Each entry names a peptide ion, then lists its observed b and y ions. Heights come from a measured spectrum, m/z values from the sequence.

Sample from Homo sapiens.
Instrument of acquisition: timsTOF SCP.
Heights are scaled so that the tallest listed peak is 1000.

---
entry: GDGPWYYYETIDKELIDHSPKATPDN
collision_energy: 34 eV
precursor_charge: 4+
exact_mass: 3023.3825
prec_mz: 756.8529
peaks:
  230.077: 431  # b(3)
  248.088: 255  # y(2)
  323.164: 346  # y(6)^2
  327.130: 503  # b(4)
  345.140: 1000  # y(3)
  446.188: 549  # y(4)
  483.736: 595  # y(9)^2
  513.209: 542  # b(5)
  645.320: 144  # y(6)
  654.333: 425  # y(12)^2
  676.273: 327  # b(6)
  742.373: 183  # y(7)
  782.902: 431  # y(14)^2
  794.851: 601  # b(13)^2
  829.405: 333  # y(8)
  839.336: 327  # b(7)
  840.415: 150  # y(15)^2
  896.957: 314  # y(16)^2
  947.481: 366  # y(17)^2
  966.464: 216  # y(9)
  1081.491: 353  # y(10)

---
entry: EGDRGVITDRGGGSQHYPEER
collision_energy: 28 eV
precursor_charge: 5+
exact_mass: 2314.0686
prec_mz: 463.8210
peaks:
  304.162: 391  # y(2)
  433.204: 96  # y(3)
  515.221: 125  # b(5)
  530.257: 1000  # y(4)
  550.278: 151  # b(10)^2
  614.289: 67  # b(6)
  679.326: 208  # b(14)^2
  693.320: 295  # y(5)
  744.335: 131  # y(13)^2
  830.379: 138  # y(6)

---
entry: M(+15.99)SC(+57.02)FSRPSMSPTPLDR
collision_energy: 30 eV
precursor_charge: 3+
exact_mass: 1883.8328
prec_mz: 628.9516
peaks:
  235.075: 598  # b(2)
  250.645: 1000  # y(4)^2
  290.146: 112  # y(2)
  393.157: 570  # b(6)^2
  393.211: 729  # y(7)^2
  395.105: 308  # b(3)
  500.283: 851  # y(4)
  550.720: 495  # b(9)^2
  601.330: 589  # y(5)
  672.340: 542  # y(12)^2
  698.383: 907  # y(6)
  745.875: 1000  # y(13)^2
  825.890: 561  # y(14)^2
  869.406: 336  # y(15)^2

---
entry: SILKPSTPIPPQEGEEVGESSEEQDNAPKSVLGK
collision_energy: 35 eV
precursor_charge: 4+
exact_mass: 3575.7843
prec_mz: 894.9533
peaks:
  204.134: 600  # y(2)
  314.207: 496  # b(3)
  317.218: 430  # y(3)
  412.747: 704  # b(8)^2
  442.302: 393  # b(4)
  469.289: 622  # b(9)^2
  517.816: 400  # b(10)^2
  626.387: 348  # b(6)
  631.414: 67  # y(6)
  643.341: 637  # y(12)^2
  694.893: 496  # b(13)^2
  727.435: 481  # b(7)
  728.466: 244  # y(7)
  794.894: 437  # y(15)^2
  852.446: 341  # b(16)^2
  859.416: 326  # y(16)^2
  887.926: 467  # y(17)^2
  913.547: 67  # y(9)
  937.572: 1000  # b(9)
  1095.014: 452  # y(21)^2
  1425.686: 341  # y(27)^2

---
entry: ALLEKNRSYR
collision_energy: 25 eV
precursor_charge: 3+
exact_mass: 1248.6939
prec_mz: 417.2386
peaks:
  348.183: 542  # y(5)^2
  412.230: 426  # y(6)^2
  425.214: 258  # y(3)
  476.752: 284  # y(7)^2
  533.294: 1000  # y(8)^2
  538.298: 579  # b(9)^2
  589.836: 526  # y(9)^2

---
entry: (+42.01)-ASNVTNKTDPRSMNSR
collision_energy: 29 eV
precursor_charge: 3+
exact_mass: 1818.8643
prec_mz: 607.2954
peaks:
  315.130: 135  # b(3)
  376.194: 103  # y(3)
  414.198: 114  # b(4)
  424.214: 1000  # y(7)^2
  507.234: 94  # y(4)
  515.246: 109  # b(5)
  594.266: 88  # y(5)
  596.299: 130  # y(10)^2
  653.320: 135  # y(11)^2
  703.844: 126  # y(12)^2
  753.378: 161  # y(13)^2
  810.400: 101  # y(14)^2
  847.420: 98  # y(7)
  853.916: 84  # y(15)^2
  858.432: 96  # b(8)
  973.458: 81  # b(9)

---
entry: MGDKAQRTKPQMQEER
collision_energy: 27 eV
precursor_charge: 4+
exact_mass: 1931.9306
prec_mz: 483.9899
peaks:
  304.162: 630  # y(2)
  433.204: 398  # y(3)
  459.211: 1000  # y(7)^2
  557.295: 609  # b(10)^2
  561.263: 993  # y(4)
  692.303: 362  # y(5)
  715.862: 312  # y(11)^2
  751.381: 565  # y(12)^2
  787.388: 275  # b(7)
  815.428: 348  # y(13)^2
  820.362: 232  # y(6)
  917.415: 688  # y(7)

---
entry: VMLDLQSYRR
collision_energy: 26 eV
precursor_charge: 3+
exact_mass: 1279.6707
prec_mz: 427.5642
peaks:
  231.116: 87  # b(2)
  291.161: 865  # y(4)^2
  355.191: 817  # y(5)^2
  411.733: 856  # y(6)^2
  469.246: 836  # y(7)^2
  494.283: 481  # y(3)
  525.788: 1000  # y(8)^2
  581.315: 481  # y(4)
  591.308: 798  # y(9)^2
  709.374: 452  # y(5)
  937.485: 260  # y(7)

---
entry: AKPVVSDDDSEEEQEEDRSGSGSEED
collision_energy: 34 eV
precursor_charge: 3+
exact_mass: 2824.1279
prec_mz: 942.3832
peaks:
  263.087: 667  # y(2)
  392.130: 1000  # y(3)
  479.162: 526  # y(4)
  495.329: 404  # b(5)
  536.183: 535  # y(5)
  582.361: 614  # b(6)
  623.216: 482  # y(6)
  636.783: 491  # b(12)^2
  680.237: 790  # y(7)
  697.388: 500  # b(7)
  765.334: 623  # b(14)^2
  767.269: 474  # y(8)
  777.295: 377  # y(14)^2
  812.415: 193  # b(8)
  829.855: 482  # b(15)^2
  841.817: 263  # y(15)^2
  894.376: 640  # b(16)^2
  923.370: 281  # y(9)
  927.442: 395  # b(9)
  951.890: 351  # b(17)^2
  1029.940: 184  # b(18)^2
  1038.397: 175  # y(10)
  1073.456: 430  # b(19)^2
  1217.510: 290  # b(23)^2
  1272.559: 333  # b(12)
  1282.031: 386  # b(24)^2
  1401.602: 96  # b(13)
  1553.583: 193  # y(14)

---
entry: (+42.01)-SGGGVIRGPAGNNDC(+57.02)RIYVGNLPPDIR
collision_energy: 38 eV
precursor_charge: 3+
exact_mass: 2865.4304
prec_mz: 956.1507
peaks:
  288.203: 859  # y(2)
  301.114: 654  # b(4)
  786.919: 539  # y(13)^2
  881.484: 590  # y(8)
  958.476: 756  # y(16)^2
  1290.125: 1000  # b(25)^2
  1687.858: 128  # y(14)

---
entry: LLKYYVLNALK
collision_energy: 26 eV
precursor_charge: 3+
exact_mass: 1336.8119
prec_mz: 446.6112
peaks:
  260.197: 324  # y(2)
  331.234: 608  # y(3)
  355.270: 263  # b(3)
  445.277: 419  # y(4)
  518.334: 439  # b(4)
  556.329: 648  # y(9)^2
  558.361: 1000  # y(5)
  657.429: 514  # y(6)
  681.397: 399  # b(5)
  780.465: 189  # b(6)
  820.493: 338  # y(7)
  983.556: 68  # y(8)

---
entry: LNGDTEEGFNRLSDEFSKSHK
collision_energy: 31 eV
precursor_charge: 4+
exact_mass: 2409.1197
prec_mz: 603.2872
peaks:
  228.134: 198  # b(2)
  284.172: 412  # y(2)
  285.156: 186  # b(3)
  367.203: 542  # y(6)^2
  371.204: 294  # y(3)
  400.183: 260  # b(4)
  431.725: 401  # y(7)^2
  499.299: 316  # y(4)
  532.754: 441  # y(9)^2
  586.331: 164  # y(5)
  589.296: 322  # y(10)^2
  724.368: 373  # y(12)^2
  733.399: 1000  # y(6)
  797.902: 277  # y(13)^2
  826.413: 350  # y(14)^2
  862.442: 130  # y(7)
  890.934: 209  # y(15)^2
  955.456: 356  # y(16)^2
  977.469: 305  # y(8)
  1005.979: 356  # y(17)^2

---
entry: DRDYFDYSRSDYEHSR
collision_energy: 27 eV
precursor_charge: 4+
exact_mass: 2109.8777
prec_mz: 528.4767
peaks:
  262.151: 537  # y(2)
  264.630: 440  # y(4)^2
  272.135: 396  # b(2)
  346.162: 425  # y(5)^2
  387.162: 187  # b(3)
  399.210: 216  # y(3)
  403.675: 410  # y(6)^2
  488.196: 657  # b(7)^2
  525.242: 142  # y(8)^2
  528.253: 321  # y(4)
  531.712: 381  # b(8)^2
  550.226: 425  # b(4)
  568.758: 560  # y(9)^2
  650.289: 552  # y(10)^2
  653.278: 1000  # b(10)^2
  691.316: 299  # y(5)
  697.294: 545  # b(5)
  707.803: 620  # y(11)^2
  710.792: 321  # b(11)^2
  781.337: 381  # y(12)^2
  792.323: 515  # b(12)^2
  812.321: 455  # b(6)
  856.845: 187  # b(13)^2